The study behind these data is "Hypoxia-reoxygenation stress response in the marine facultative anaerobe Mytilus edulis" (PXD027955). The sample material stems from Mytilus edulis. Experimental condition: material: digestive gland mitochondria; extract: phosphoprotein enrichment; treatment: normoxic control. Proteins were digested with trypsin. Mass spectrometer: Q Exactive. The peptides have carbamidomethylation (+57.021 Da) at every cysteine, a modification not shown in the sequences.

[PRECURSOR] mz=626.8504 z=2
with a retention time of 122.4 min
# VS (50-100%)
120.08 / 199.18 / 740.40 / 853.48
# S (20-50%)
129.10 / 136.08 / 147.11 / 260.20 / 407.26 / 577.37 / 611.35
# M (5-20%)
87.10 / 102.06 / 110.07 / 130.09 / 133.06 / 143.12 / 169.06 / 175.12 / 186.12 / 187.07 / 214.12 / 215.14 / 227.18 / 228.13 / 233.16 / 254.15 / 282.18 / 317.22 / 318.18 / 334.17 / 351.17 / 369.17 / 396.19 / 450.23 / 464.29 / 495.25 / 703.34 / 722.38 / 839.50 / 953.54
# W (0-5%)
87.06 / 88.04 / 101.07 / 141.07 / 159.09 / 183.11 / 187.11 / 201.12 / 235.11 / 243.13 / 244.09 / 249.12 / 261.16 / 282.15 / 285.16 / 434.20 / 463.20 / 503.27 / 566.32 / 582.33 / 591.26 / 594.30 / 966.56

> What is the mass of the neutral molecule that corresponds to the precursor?
1251.686 Da, where the mass equals 2 times (m/z − 1.00728).

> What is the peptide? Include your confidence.
EGLNVYGIFLK, firm, 99%

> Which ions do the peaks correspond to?
87.06 -> imm. N | 102.06 -> a1 | 120.08 -> imm. F | 129.10 -> y1-H2O | 130.09 -> y1-NH3 | 136.08 -> imm. Y | 147.11 -> y1 | 169.06 -> b2-H2O | 187.07 -> b2 | 260.20 -> y2 | 282.15 -> b3-H2O | 285.16 -> internal-GLN | 318.18 -> internal-GIF | 334.17 -> internal-YGI | 396.19 -> b4-H2O | 407.26 -> y3 | 434.20 -> internal-NVYG | 495.25 -> b5-H2O | 577.37 -> y5 | 839.50 -> y7 | 953.54 -> y8